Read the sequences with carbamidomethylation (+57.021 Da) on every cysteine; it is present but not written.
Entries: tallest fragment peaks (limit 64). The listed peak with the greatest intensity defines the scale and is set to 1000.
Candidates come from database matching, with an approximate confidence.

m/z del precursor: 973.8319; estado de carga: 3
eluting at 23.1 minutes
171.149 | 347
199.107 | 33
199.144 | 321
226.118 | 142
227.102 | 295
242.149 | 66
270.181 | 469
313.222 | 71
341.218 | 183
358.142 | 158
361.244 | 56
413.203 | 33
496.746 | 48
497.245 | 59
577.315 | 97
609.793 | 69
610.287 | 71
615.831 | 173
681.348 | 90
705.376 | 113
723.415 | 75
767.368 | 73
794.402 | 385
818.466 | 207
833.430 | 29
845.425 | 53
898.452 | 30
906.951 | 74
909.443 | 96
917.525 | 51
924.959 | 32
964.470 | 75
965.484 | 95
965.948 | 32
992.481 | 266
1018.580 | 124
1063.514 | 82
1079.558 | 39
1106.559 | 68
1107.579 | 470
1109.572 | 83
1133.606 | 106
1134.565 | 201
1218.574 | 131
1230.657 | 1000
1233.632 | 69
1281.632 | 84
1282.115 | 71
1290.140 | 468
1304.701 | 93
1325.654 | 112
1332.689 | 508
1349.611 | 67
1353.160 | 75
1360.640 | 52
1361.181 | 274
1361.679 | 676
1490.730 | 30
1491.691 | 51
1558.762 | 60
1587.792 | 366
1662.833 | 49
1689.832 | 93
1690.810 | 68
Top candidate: VVAAPQ(deam)RPGTEPQPEMPDTVLQSETLK
Probability correct: 99%
Other candidates: nothing close
Chemical formula: C126H207N33O44S
Precursor mass error: +1.5 ppm
Backbone bonds with an ion: 16 of 26
Protein: Mitochondrial proton/calcium exchanger protein (LETM1, O95202)
Protein positions: 500-526
Species: Homo sapiens
Measured neutral mass: 2918.474 Da
Order not fixed by the main ion series: P5-R7, P8-E11, P12-Q13, S23-E24, T25-K27
Identified fragments:
1230.66	y11
1361.68	y12
1332.69	b13
1107.58	b11
270.18	b3
1290.14	y23++
794.40	y14++
1587.79	y14
171.15	a2
199.14	b2
227.10	int PQ(deam)
1361.18	y25++
818.47	y7
341.22	b4
615.83	y11++
358.14	int PEM
226.12	int PQ
1018.58	y9
705.38	y6
1325.65	y24++
1133.61	y10
577.32	y5
1304.70	a13
1689.83	b16
681.35	y12++
1281.63	y23-NH3++
723.42	b7
906.95	y16++
313.22	a4
242.15	int LQ
1558.76	b15
361.24	y3
845.43	b16++
917.53	y8
413.20	int PDTV
199.11	int PQ(deam)-CO
1490.73	y13
898.45	y16-NH3++

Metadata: The biological material was derived from Homo sapiens. Experimental condition: run type: fraction series; strain: HEK293; material: cells; fraction: 09. Enzyme used for proteolysis: trypsin. For these spectra the fragmentation method was HCD.